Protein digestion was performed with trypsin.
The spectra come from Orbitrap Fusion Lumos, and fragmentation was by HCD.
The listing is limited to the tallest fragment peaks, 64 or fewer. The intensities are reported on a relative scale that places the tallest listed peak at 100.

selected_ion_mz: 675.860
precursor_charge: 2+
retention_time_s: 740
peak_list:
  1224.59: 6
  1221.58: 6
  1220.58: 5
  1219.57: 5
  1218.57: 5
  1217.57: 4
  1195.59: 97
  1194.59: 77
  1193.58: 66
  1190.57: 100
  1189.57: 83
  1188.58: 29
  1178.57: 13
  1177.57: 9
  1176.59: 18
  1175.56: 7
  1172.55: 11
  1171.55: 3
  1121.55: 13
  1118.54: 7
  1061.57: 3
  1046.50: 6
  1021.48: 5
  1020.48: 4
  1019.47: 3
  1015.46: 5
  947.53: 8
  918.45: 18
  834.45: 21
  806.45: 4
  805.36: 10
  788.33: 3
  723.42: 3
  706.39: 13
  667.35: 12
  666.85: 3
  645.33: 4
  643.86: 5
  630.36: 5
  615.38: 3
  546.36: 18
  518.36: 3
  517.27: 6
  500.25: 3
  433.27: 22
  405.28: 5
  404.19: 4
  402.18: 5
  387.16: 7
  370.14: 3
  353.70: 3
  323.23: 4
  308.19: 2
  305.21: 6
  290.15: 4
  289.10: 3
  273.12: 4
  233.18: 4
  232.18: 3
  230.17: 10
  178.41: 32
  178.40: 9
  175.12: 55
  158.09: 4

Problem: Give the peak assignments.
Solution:
y1 175.12
b1 433.27
b4 834.45
y7 918.45
b2 546.36
b3 706.39
parent-NH3++ 667.35
y6 805.36
b5 947.53
y3-NH3 387.16
tag ion 305.21
y4 517.27
int. LC[+57.0215]Q 402.18
a1 405.28
a4 806.45
y2 290.15
y5 645.33
y2-NH3 273.12
y3 404.19
y1-NH3 158.09
b6 1061.57
y4-NH3 500.25
y6-NH3 788.33
a2 518.36
parent-H2O++ 666.85

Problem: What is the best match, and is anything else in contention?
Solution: [+304.2071]-QLC[+57.0215]QLNDR (high)

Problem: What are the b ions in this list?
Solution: b1, b2, b3, b4, b5 and b6.

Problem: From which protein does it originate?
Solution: Dual specificity protein phosphatase 3 (DUSP3, P51452), residues 169 to 176.